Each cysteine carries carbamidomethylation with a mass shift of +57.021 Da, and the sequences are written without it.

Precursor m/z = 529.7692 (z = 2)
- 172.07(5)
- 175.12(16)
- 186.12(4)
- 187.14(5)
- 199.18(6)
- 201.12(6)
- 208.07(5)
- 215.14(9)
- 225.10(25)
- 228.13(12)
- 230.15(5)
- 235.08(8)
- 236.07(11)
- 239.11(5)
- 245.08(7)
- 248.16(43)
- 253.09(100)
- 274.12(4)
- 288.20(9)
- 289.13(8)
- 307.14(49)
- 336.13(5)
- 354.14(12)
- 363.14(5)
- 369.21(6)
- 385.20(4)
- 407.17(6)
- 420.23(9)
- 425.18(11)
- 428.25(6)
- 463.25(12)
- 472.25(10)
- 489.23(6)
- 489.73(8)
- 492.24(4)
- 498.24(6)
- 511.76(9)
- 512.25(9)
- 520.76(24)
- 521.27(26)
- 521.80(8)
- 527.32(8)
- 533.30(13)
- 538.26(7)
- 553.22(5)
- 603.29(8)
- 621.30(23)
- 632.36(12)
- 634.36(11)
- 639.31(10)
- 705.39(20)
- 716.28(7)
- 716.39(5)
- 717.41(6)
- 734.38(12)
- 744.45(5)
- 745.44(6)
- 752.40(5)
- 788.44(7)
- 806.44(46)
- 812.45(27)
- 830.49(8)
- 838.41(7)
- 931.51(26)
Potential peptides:
* DHTALTLCK	confident, 99%
Modifications: only the fixed ones
Formula: C44H75N13O15S
Calculated mass: 1057.5226 Da
Backbone bonds with an ion: 7 of 8
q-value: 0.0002
Protein match: Uridylate kinase (pyrH, O66929)
Location: 200-208
Organism: Aquifex aeolicus
Residues the ladder does not order: C8-K9
Marked peaks:
- 172.07(5) <none>
- 175.12(16) <none>
- 186.12(4) <none>
- 187.14(5) <int LT-CO>
- 199.18(6) <none>
- 201.12(6) <none>
- 208.07(5) <none>
- 215.14(9) <int LT>
- 225.10(25) <a2>
- 228.13(12) <none>
- 230.15(5) <none>
- 235.08(8) <b2-H2O>
- 236.07(11) <none>
- 239.11(5) <int HT>
- 245.08(7) <none>
- 248.16(43) <none>
- 253.09(100) <b2>
- 274.12(4) <int LC>
- 288.20(9) <none>
- 289.13(8) <y2-H2O>
- 307.14(49) <y2>
- 336.13(5) <b3-H2O>
- 354.14(12) <b3>
- 363.14(5) <none>
- 369.21(6) <none>
- 385.20(4) <none>
- 407.17(6) <b4-H2O>
- 420.23(9) <y3>
- 425.18(11) <b4>
- 428.25(6) <none>
- 463.25(12) <y8-H2O^2>
- 472.25(10) <y8^2>
- 489.23(6) <none>
- 489.73(8) <none>
- 492.24(4) <none>
- 498.24(6) <none>
- 511.76(9) <none>
- 512.25(9) <none>
- 520.76(24) <precursor-H2O^2>
- 521.27(26) <y4>
- 521.80(8) <none>
- 527.32(8) <none>
- 533.30(13) <none>
- 538.26(7) <b5>
- 553.22(5) <none>
- 603.29(8) <none>
- 621.30(23) <b6-H2O>
- 632.36(12) <none>
- 634.36(11) <y5>
- 639.31(10) <b6>
- 705.39(20) <y6>
- 716.28(7) <none>
- 716.39(5) <none>
- 717.41(6) <none>
- 734.38(12) <b7-H2O>
- 744.45(5) <none>
- 745.44(6) <none>
- 752.40(5) <b7>
- 788.44(7) <y7-H2O>
- 806.44(46) <y7>
- 812.45(27) <none>
- 830.49(8) <none>
- 838.41(7) <none>
- 931.51(26) <none>

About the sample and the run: The sample was prepared from Aquifex aeolicus. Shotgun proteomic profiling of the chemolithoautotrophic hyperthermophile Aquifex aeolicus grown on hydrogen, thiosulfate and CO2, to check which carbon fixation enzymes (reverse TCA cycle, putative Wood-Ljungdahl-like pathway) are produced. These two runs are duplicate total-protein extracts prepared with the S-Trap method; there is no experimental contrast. Digestion was done with trypsin. Instrument: Q Exactive; fragmentation: HCD.